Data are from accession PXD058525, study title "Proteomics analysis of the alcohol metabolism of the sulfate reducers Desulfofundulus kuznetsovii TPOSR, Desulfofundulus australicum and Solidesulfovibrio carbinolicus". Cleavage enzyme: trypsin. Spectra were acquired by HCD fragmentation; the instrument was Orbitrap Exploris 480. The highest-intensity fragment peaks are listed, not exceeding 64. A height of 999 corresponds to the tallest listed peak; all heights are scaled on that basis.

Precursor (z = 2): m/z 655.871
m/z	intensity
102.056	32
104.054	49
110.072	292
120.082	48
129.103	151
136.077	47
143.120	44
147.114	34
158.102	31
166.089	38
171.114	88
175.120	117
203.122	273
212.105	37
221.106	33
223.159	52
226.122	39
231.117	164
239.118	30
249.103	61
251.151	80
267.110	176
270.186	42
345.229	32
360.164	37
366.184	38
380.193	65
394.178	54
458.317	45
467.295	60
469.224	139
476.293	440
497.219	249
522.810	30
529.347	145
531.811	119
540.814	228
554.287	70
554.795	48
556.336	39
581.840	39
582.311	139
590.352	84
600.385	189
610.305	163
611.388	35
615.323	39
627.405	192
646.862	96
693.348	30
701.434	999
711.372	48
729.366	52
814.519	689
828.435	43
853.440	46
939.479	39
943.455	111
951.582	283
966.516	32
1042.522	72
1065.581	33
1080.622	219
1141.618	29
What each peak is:
| m/z | ion |
|---|---|
| 175.120 | y1 +R |
| 345.229 | y3 +VA |
| 529.347 | y5 +AL |
| 600.385 | y6 +A |
| 701.434 | y7 +T |
| 814.519 | y8 +L |
| 951.582 | y9 +H |
| 476.293 | y9++ |
| 1080.622 | y10 +E |
| 540.814 | y10++ |
| 590.352 | y11++ +V |
| 231.117 | b2 +MV |
| 360.164 | b3 +E |
| 497.219 | b4 +H |
| 610.305 | b5 +L |
| 966.516 | b9 |
| 1065.581 | b10 +V |
| 531.811 | y10-H2O++ |
| 581.840 | y11-NH3++ |
| 693.348 | b6-H2O |
| 203.122 | a2 |
| 469.224 | a4 |
| 582.311 | a5 |
| 646.862 | parent-H2O++ |
| 143.120 | VA-CO internal |
| 171.114 | VA internal |
| 223.159 | HL-CO internal |
| 251.151 | HL internal |
| 267.110 | EH internal |
| 380.193 | EHL internal |
| 102.056 | imm E |
| 104.054 | imm M |
| 110.072 | imm H |
First choice: MVEHLTAALVAR
Assignment confidence: secure
PTMs: none
Formula: C57H99N17O16S
Explained intensity: 78%
Bonds covered: 10 of 11
Source protein: MBL fold hydrolase (C3Y92_17855, A0A4P6HS45)
Protein positions: 260-271
Observed mass: 1309.727 Da
Order not fixed by the main ion series: A8-L9